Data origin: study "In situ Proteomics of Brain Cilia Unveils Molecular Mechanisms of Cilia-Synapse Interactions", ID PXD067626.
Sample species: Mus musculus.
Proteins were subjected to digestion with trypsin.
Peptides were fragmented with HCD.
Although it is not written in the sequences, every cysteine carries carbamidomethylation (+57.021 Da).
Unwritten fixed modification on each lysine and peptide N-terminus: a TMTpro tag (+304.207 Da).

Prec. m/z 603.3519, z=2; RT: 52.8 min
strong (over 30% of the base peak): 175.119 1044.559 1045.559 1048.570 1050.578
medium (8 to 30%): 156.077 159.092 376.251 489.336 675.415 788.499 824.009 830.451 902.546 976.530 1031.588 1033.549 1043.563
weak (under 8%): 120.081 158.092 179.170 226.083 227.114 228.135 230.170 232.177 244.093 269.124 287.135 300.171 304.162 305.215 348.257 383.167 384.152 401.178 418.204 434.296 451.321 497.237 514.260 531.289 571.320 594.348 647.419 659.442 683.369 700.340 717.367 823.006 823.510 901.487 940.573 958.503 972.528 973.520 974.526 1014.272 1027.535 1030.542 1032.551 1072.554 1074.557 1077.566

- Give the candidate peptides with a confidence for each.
  ALWLNER
Estimated probability: 0.99

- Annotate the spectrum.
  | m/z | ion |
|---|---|
| 158.092 | y1-NH3 |
| 159.092 | immonium W |
| 175.119 | y1 |
| 287.135 | y2-NH3 |
| 304.162 | y2 |
| 305.215 | cleaved tag |
| 348.257 | a1 |
| 376.251 | b1 |
| 401.178 | y3-NH3 |
| 418.204 | y3 |
| 489.336 | b2 |
| 514.260 | y4-NH3 |
| 531.289 | y4 |
| 594.348 | p-H2O 2+ |
| 647.419 | a3 |
| 675.415 | b3 |
| 700.340 | y5-NH3 |
| 717.367 | y5 |
| 788.499 | b4 |
| 830.451 | y6 |
| 902.546 | b5 |
| 1031.588 | b6 |

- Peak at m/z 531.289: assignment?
  What appears at m/z 531.289 is y4, namely the last 4 residues (LNER), charge 1+.